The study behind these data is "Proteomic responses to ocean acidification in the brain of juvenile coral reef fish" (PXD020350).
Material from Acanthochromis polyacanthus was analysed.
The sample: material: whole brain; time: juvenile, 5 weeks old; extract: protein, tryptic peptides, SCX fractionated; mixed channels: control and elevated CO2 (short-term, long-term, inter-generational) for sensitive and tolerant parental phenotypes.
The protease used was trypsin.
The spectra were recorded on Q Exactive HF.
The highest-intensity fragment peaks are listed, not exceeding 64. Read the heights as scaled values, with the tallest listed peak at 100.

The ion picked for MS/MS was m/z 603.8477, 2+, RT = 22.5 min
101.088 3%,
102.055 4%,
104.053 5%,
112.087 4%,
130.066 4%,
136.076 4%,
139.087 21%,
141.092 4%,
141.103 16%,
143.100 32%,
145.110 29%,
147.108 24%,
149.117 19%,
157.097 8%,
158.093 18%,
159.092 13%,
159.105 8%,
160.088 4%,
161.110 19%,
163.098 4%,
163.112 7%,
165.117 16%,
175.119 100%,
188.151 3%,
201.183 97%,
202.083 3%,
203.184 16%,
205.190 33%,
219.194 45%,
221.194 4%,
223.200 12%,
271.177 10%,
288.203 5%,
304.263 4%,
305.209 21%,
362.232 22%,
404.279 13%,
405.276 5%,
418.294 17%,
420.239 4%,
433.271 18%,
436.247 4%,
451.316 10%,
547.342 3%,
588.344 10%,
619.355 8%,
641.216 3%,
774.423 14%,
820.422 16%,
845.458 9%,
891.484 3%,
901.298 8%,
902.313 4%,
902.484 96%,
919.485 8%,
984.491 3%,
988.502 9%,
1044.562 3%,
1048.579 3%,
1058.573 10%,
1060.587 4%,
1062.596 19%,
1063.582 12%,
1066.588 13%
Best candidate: [iTRAQ8plex]-GAWSNVLR
Confidence: medium, 70%
Also possible: [iTRAQ8plex]-GAWSNVIR (very low, 30%)
The sequence fits with Ile and with Leu.
Explained peaks (best match): 112.087 (imm(R-NH3)) | 158.093 (y1-NH3) | 159.092 (imm(W)) | 175.119 (y1) | 271.177 (y2-NH3) | 288.203 (y2) | 305.209 (cleaved tag) | 362.232 (b1) | 405.276 (a2) | 433.271 (b2) | 588.344 (y5) | 619.355 (b3) | 774.423 (y6) | 820.422 (b5) | 845.458 (y7) | 919.485 (b6)